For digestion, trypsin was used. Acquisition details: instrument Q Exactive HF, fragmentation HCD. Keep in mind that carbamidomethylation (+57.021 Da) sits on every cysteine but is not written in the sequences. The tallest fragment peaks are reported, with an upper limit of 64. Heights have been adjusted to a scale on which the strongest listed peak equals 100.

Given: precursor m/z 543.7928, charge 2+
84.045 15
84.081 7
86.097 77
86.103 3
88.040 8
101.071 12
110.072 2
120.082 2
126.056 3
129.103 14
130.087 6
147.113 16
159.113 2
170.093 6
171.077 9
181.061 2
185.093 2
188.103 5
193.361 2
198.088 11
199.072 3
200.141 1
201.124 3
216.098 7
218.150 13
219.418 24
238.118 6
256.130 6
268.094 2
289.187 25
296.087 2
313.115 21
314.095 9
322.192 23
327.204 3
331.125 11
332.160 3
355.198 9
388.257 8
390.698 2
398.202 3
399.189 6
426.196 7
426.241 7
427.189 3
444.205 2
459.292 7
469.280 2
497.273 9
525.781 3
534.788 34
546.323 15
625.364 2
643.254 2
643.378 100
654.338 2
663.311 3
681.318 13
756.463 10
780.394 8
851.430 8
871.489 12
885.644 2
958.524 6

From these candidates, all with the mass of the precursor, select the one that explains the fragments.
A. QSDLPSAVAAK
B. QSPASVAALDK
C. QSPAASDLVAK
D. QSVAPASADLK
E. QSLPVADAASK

Answer: A
Count of matched b and y ions: 14 for A, 4 for B, 5 for C, 4 for D and 5 for E.

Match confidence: 99%
Ions assigned:
84.045 Imm-Q-17
84.081 Imm-K-17
86.097 Imm-L/I
88.040 Imm-D
101.071 a1
129.103 y1-18
130.087 y1-17
147.113 y1
185.093 int PS
188.103 a2
198.088 b2-18
199.072 b2-17
200.141 y2-18
201.124 y2-17
216.098 b2
218.150 y2
238.118 int PSA-18
256.130 int PSA
289.187 y3
313.115 b3-18
314.095 b3-17
322.192 y7(2+)
331.125 b3
355.198 int PSAV
388.257 y4
426.196 b4-18
444.205 b4
459.292 y5
497.273 int PSAVAA
534.788 prec-18(2+)
546.323 y6
625.364 y7-18
643.378 y7
681.318 b7-18
756.463 y8
780.394 b8-18
851.430 b9-18
871.489 y9
958.524 y10